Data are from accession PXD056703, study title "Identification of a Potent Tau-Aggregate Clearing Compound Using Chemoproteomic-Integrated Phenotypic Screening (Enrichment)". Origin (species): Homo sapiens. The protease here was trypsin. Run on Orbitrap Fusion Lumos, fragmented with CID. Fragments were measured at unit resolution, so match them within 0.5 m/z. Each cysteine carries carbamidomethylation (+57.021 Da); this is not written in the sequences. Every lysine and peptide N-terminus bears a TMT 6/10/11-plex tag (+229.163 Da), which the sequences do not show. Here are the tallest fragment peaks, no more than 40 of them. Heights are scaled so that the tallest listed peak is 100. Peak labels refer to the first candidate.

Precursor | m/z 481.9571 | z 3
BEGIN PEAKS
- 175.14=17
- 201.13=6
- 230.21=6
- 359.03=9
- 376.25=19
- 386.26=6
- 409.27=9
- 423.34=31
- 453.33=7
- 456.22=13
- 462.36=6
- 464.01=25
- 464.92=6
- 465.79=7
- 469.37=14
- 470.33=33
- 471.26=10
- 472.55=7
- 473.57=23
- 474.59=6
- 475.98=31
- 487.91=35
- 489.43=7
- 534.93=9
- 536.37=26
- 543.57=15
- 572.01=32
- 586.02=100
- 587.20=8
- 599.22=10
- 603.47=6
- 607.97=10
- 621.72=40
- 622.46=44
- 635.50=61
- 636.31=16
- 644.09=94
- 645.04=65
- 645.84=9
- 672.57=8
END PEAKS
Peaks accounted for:
y(1) +R: 175.14
y(4) +PVV: 470.33
y(5) +E: 599.22
y(7)^2 +KE: 543.57
b(3)^2 +EKE: 423.34
b(4)^2 +E: 487.91
b(5)^2 +P: 536.37
b(6)^2 +V: 586.02
b(7)^2 +V: 635.50
y(4)-17: 453.33
b(1) or b(2)^2: 359.03
p-18^3: 475.98
y(4)+i: 471.26
Peptide: EKEEPVVR
How sure: almost certain, 99%
Close rivals: nothing close
PTMs: only the fixed ones | Error: -0.3 ppm | Intensity explained: 43% | Bonds covered: 6 of 7 | Species: Homo sapiens | Order not fixed by the main ion series: K2-E3